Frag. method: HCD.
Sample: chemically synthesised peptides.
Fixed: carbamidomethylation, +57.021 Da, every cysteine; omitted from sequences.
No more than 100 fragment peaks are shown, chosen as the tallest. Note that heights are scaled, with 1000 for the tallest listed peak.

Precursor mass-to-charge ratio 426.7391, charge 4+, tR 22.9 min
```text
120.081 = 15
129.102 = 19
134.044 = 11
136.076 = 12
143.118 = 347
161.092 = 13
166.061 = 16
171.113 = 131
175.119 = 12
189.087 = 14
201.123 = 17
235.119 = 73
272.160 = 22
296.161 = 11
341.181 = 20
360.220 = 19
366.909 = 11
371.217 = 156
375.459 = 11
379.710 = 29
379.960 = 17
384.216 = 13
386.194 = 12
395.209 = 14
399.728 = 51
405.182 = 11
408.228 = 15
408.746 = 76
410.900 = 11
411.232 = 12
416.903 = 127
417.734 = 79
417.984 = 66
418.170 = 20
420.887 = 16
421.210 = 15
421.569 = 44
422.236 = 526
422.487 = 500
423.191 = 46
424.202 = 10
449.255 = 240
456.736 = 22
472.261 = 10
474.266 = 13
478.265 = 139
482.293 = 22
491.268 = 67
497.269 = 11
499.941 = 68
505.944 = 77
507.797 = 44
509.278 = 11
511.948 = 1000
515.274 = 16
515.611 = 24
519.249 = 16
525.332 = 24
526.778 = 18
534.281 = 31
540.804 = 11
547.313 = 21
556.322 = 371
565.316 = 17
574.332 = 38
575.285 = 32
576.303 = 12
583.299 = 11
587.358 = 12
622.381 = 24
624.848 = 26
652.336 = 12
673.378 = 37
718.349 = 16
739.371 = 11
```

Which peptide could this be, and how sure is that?
GLTSPHPPTPPPPPRR
How sure: very strong

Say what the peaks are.
143.118 a(2), 161.092 TS-28 internal, 171.113 b(2), 175.119 y(1), 189.087 TS internal, 235.119 PH internal, 272.160 b(3), 296.161 PPT internal, 341.181 b(4)-18, 360.220 y(6)(2+), 371.217 y(10)(3+), 384.216 y(14)(4+), 408.746 y(7)(2+), 416.903 y(11)(3+), 422.236 precursor-18(4+), 422.487 precursor-17(4+), 449.255 y(12)(3+), 478.265 y(13)(3+), 507.797 y(9)(2+), 511.948 y(14)(3+), 547.313 y(10)-18(2+), 556.322 y(10)(2+), 622.381 y(5), 624.848 y(11)(2+), 673.378 y(12)(2+)